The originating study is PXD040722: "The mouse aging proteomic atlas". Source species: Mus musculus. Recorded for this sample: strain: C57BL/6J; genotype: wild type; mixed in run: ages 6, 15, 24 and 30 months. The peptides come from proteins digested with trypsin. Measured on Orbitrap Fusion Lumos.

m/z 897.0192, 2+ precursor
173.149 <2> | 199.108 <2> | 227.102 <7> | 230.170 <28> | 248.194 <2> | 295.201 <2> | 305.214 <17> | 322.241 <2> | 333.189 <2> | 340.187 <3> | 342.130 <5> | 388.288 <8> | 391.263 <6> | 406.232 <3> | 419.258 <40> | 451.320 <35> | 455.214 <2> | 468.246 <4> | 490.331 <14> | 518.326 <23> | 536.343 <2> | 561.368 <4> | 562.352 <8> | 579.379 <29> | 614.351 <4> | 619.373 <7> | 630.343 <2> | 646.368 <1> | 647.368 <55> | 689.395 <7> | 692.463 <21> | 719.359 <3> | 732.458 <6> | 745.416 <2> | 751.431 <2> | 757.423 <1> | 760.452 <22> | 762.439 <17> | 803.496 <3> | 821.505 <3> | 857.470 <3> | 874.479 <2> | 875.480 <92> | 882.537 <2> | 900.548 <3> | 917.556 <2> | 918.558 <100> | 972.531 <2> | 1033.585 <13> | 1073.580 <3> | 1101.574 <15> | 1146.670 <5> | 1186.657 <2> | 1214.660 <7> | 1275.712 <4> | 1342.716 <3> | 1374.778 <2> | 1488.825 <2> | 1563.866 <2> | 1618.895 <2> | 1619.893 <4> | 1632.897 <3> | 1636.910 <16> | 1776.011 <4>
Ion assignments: 199.108: int(PE-CO), 227.102: int(PE), 305.214: intact tag, 340.187: int(PEI), 342.130: int(DPE), 391.263: a1, 419.258: b1, 451.320: y1, 455.214: int(EIDP), 468.246: int(PEIQ), 490.331: a2, 518.326: b2, 561.368: y2-H2O, 562.352: y2-NH3, 579.379: y2, 619.373: a3, 630.343: b3-NH3, 647.368: b3, 692.463: y3, 732.458: a4, 760.452: b4, 803.496: y4-H2O, 821.505: y4, 857.470: b5-H2O, 875.480: b5, 900.548: y5-H2O, 918.558: y5, 972.531: b6, 1033.585: y6, 1073.580: a7, 1101.574: b7, 1146.670: y7, 1186.657: a8, 1214.660: b8, 1275.712: y8, 1342.716: b9, 1374.778: y9
Peptide call: [+304.2071]-NVEIDPEIQK[+304.2071]
Confidence in the match: fair, 80%
Competing matches: [+304.2071]-NVELDPEIQK[+304.2071] (speculative, 15%)
Measured neutral mass: 1792.024 Da